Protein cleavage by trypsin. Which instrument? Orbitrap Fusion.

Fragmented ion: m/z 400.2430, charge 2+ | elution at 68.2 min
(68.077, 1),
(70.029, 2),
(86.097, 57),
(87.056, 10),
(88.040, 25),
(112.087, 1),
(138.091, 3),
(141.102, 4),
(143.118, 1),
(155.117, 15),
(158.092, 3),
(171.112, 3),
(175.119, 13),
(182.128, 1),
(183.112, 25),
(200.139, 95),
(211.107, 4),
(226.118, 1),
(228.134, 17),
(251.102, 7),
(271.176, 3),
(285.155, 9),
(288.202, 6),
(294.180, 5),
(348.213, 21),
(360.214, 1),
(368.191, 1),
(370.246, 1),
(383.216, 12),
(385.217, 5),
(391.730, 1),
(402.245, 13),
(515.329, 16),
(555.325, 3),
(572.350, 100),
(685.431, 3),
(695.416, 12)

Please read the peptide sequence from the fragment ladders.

Given a precursor m/z of 400.2430 and a charge of 2+, the neutral mass equals 798.471 Da.

Take water plus a proton (19.018) as the start and read the y series from the C-terminus:
y1 175.119: +156.101 = R
y2 288.202: +113.083 = L/I
y3 402.245: +114.043 = N
y4 515.329: +113.084 = L/I
y5 572.350: +57.021 = G
y6 685.431: +113.081 = L/I
From: last y ion; to: whole peptide (MH+); difference: 114.05 = N

b series, N-terminal end first, starting from the mass of a proton (1.007):
b2 228.134: +227.127 = a gap that may be A + R, or L/I + N, or Q + V (this step gives no order)
b3 285.155: +57.021 = G

Peptide match NLGLNIR; calc. mass 798.471 Da. Caveat: nothing in these steps tells L from I.

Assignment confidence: 99%
Assignments: 572.350 -> y5, 200.139 -> a2, 86.097 -> imm(L/I), 228.134 -> b2, 515.329 -> y4, 402.245 -> y3, 175.119 -> y1, 87.056 -> a1, 285.155 -> b3, 288.202 -> y2, 385.217 -> y3-NH3, 211.107 -> b2-NH3, 271.176 -> y2-NH3, 555.325 -> y5-NH3, 685.431 -> y6, 158.092 -> y1-NH3, 171.112 -> LG internal, 143.118 -> LG-CO internal, 112.087 -> imm(R-NH3), 391.730 -> p-NH3++